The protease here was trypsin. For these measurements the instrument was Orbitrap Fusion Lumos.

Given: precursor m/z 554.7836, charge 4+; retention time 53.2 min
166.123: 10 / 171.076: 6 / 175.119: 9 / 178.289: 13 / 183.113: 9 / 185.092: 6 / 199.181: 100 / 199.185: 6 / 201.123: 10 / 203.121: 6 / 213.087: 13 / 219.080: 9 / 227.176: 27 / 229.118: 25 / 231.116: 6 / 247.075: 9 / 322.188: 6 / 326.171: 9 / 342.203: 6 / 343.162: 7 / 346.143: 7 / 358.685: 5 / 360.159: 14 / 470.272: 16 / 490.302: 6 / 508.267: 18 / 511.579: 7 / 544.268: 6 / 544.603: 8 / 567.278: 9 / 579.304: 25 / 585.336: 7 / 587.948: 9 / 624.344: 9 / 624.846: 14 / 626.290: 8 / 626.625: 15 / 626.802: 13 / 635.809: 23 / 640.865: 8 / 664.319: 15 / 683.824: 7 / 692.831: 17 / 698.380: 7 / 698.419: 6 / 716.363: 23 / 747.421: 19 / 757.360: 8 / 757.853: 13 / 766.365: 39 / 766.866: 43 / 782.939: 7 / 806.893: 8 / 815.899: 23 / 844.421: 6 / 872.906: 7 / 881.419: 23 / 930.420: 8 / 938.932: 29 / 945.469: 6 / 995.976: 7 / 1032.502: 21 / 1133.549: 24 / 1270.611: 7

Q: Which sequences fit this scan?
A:
- IILDMVFNHTSTQHAWFR (99%)

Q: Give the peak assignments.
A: y1 at 175.119, y2 at 322.188, y3 at 508.267, y4 at 579.304, y5 at 716.363, y5^2 at 358.685, y6 at 844.421, y7 at 945.469, y8 at 1032.502, y9 at 1133.549, y9^2 at 567.278, y10 at 1270.611, y10^2 at 635.809, y11^2 at 692.831, y12^2 at 766.365, y13^2 at 815.899, y13^3 at 544.268, y14^2 at 881.419, y14^3 at 587.948, y15^2 at 938.932, y15^3 at 626.290, b2 at 227.176, y10-18^2 at 626.802, y11-18^2 at 683.824, y12-18^2 at 757.360, y12-17^2 at 757.853, y13-18^2 at 806.893, y14-17^2 at 872.906, y15-17^2 at 930.420, a2 at 199.181, int LD-28 at 201.123, int MV-28 at 203.121, int DM-28 at 219.080, int LD at 229.118, int MV at 231.116, int DM at 247.075, int ILD at 342.203, int DMV at 346.143, int LDM at 360.159, y13^3+i at 544.603, y15^3+i at 626.625, y12^2+i at 766.866

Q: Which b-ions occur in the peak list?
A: b2.

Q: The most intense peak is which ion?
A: m/z: 199.181 | Ion: a2 | Description: the first 2 residues (II), charge 1+, minus CO

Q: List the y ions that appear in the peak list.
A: y1, y2, y3, y4, y5, y6, y7, y8, y9, y10, y11, y12, y13, y14 and y15.

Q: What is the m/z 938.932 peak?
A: m/z 938.932 is due to y15^2, that is, the last 15 residues (DMVFNHTSTQHAWFR), charge 2+.